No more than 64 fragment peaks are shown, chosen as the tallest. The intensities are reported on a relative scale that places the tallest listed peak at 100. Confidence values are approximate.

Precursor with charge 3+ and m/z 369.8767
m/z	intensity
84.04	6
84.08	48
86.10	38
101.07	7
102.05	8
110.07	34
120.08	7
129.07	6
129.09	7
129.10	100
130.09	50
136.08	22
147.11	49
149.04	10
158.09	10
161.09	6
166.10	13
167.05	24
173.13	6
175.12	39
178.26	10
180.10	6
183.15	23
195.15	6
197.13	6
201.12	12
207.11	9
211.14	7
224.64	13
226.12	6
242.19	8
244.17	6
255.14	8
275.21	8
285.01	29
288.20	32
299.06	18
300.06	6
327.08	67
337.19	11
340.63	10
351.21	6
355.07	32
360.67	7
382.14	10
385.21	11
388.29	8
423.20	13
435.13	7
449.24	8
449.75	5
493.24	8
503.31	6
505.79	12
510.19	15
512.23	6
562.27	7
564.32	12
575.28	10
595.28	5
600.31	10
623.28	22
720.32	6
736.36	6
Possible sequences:
1) PLGAHEDIKK [0.99]
Calculated mass: 1106.6084 Da; Error: -0.1 ppm; Intensity explained: 43%; Observed mass: 1106.608 Da; Specificity: one end was not made by the enzyme
Peaks accounted for: Imm-E-18 at 84.04 | Imm-K-17 at 84.08 | Imm-L/I at 86.10 | Imm-E at 102.05 | Imm-H at 110.07 | y1-18 at 129.10 | y1-17 at 130.09 | y1 at 147.11 | a2 at 183.15 | b2 at 211.14 | y2 at 275.21 | b7(2+) at 360.67 | internal HED at 382.14 | y6(2+) at 385.21 | y3 at 388.29 | y8(2+) at 449.24 | y4 at 503.31 | y9(2+) at 505.79 | b7 at 720.32

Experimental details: Sample details: organism: Saccharomyces cerevisiae. Enzymatic digestion was performed using trypsin. The fragmentation method was HCD.